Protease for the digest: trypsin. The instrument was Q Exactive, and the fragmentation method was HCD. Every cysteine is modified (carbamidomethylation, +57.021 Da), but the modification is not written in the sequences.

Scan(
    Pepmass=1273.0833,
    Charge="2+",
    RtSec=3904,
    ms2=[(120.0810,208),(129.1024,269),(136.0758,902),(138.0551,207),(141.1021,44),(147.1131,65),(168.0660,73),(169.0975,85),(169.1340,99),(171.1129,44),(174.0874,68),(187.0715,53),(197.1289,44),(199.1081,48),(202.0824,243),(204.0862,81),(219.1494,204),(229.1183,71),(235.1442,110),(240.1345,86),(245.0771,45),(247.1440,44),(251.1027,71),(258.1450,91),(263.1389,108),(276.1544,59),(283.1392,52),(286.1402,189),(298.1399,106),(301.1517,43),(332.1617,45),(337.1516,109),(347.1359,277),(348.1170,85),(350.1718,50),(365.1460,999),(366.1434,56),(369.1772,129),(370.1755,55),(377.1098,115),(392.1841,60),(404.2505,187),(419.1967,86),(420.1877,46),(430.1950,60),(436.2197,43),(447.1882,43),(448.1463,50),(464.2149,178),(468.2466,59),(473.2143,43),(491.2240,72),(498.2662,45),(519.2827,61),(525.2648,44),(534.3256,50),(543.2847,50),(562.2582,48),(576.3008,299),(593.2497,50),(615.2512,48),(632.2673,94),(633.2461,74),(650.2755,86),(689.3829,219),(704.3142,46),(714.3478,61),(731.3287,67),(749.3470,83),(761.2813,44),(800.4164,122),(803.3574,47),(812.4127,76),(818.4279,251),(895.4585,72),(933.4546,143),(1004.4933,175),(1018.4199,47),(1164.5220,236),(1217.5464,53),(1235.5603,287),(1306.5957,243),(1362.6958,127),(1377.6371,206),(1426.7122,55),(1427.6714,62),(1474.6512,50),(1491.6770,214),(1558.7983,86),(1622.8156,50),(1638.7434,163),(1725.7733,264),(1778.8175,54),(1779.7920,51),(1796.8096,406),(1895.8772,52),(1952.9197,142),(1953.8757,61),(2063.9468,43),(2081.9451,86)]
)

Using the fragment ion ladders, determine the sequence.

Precursor record: m/z 1273.0833 | charge 2+ | neutral mass 2544.152 Da.

y series, reading in from the C-terminus, initial value water plus a proton (19.018):
y1 147.1131: +128.0953 = K
y2 276.1544: +129.0413 = E
y3 404.2505: +128.0961 = K
y4 519.2827: +115.0322 = D
y5 576.3008: +57.0181 = G
y6 689.3829: +113.0821 = L/I
y7 818.4279: +129.0450 = E
y8 933.4546: +115.0267 = D
y9 1004.4933: +71.0387 = A
y10 1164.5220: +160.0287 = C(+57.02)
y11 1235.5603: +71.0383 = A
y12 1306.5957: +71.0354 = A
y13 1377.6371: +71.0414 = A
y14 1491.6770: +114.0399 = N
y15 1638.7434: +147.0664 = F
y16 1725.7733: +87.0299 = S
y17 1796.8096: +71.0363 = A
y18 1895.8772: +99.0676 = V
y 2081.9451: +186.0679 = perhaps W, or A + D, or E + G (order unknown)
Taking the last y ion from MH+ leaves 463.21 = a stretch that the mass alone does not identify

The b ions, taken from the N-terminus, build up from a proton (1.007):
b2 202.0824: +201.0751 = perhaps N + S (order unknown)
b3 365.1460: +163.0636 = Y
b4 464.2149: +99.0689 = V
b 650.2755: +186.0606 = perhaps W, or A + D, or E + G (order unknown)
b 749.3470: +99.0715 = V

From these steps alone: {201.0751}YV{186.0606}VASFNAAACADELGDKEK. I and L are not distinguished.

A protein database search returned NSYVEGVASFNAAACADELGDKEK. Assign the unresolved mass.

NS weighs 201.075, for the gap of 201.0751.
EG weighs 186.064, for the gap of 186.0606.
The whole peptide comes to 2544.144 Da, against 2544.152 measured.

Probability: 99%
Peak identities:
120.0810	Imm-F
129.1024	y1-H2O
136.0758	Imm-Y
147.1131	y1
171.1129	int. VA
174.0874	a2
187.0715	int. EG
202.0824	b2
229.1183	int. VE
235.1442	int. YV-CO
245.0771	int. DE
251.1027	int. SY
258.1450	y2-H2O
263.1389	int. YV
276.1544	y2
286.1402	int. VEG
301.1517	int. GDK
332.1617	int. SYV-H2O
337.1516	a3
347.1359	b3-H2O
348.1170	b3-NH3
350.1718	int. SYV
365.1460	b3
392.1841	int. YVE
404.2505	y3
420.1877	int. ASFN
430.1950	int. GDKE
436.2197	a4
447.1882	b4-NH3
464.2149	b4
519.2827	y4
576.3008	y5
632.2673	b6-H2O
633.2461	b6-NH3
650.2755	b6
689.3829	y6
749.3470	b7
800.4164	y7-H2O
803.3574	b8-NH3
818.4279	y7
933.4546	y8
1004.4933	y9
1164.5220	y10
1217.5464	y11-H2O
1235.5603	y11
1306.5957	y12
1377.6371	y13
1474.6512	y14-NH3
1491.6770	y14
1638.7434	y15
1725.7733	y16
1778.8175	y17-H2O
1779.7920	y17-NH3
1796.8096	y17
1895.8772	y18
1952.9197	y19
2063.9468	y20-H2O
2081.9451	y20